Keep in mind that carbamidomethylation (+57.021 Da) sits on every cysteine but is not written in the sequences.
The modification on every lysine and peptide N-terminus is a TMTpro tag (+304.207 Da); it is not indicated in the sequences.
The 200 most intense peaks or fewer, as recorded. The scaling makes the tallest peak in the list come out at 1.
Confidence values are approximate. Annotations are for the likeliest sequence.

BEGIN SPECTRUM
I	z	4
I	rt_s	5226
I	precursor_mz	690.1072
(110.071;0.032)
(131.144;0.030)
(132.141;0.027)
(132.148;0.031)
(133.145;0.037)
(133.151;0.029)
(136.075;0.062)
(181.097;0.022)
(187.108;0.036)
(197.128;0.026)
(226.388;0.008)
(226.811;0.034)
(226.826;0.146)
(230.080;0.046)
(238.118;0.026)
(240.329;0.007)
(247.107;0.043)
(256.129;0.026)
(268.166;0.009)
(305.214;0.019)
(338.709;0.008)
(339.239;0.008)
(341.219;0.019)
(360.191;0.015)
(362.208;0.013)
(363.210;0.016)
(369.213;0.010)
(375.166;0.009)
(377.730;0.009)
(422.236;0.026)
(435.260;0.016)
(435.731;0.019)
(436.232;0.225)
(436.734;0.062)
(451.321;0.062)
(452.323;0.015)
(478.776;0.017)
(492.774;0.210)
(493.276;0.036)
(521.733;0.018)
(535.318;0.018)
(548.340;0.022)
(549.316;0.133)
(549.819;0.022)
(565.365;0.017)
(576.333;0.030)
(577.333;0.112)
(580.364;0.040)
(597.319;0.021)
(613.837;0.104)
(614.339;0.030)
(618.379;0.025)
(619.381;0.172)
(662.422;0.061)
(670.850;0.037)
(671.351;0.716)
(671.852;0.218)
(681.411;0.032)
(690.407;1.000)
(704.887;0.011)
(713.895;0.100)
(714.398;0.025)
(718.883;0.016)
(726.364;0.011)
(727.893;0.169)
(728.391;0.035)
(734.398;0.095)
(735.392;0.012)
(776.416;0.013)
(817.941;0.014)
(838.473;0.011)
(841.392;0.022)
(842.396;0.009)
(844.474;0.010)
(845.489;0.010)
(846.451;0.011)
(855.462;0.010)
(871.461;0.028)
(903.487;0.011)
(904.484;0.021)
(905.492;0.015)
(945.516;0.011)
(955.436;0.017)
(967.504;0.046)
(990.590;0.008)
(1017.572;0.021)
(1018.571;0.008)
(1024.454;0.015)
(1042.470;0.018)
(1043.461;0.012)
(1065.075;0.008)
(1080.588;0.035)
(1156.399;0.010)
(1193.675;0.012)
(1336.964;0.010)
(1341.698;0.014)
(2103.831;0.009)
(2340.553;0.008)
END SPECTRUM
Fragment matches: 451.321: y1 +K, 580.364: y2 +E, 681.411: y3 +T, 844.474: y4 +Y, 945.516: y5 +T, 597.319: b2 +YE, 726.364: b3 +E, 841.392: b4 +D, 955.436: b5 +N, 1042.470: b6 +S, 1024.454: b6-H2O, 136.075: Y immonium, 305.214: whole tag, 131.144: reporter ion, 132.141: reporter ion, 132.148: reporter ion, 133.145: reporter ion, 133.151: reporter ion, 452.323: y1 isotope, 842.396: b4 isotope
Matches:
1) YEEDNSPLGVIGSFTYTEK - 0.90
PTMs: only the fixed ones; Matched intensity: 10%; Bonds covered: 10 of 18; Precursor neutral mass: 2756.400 Da; Residues the ladder does not order: Y1-E2, P7-F14

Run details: Digest: trypsin. The experiment used Orbitrap Fusion Lumos as its mass spectrometer.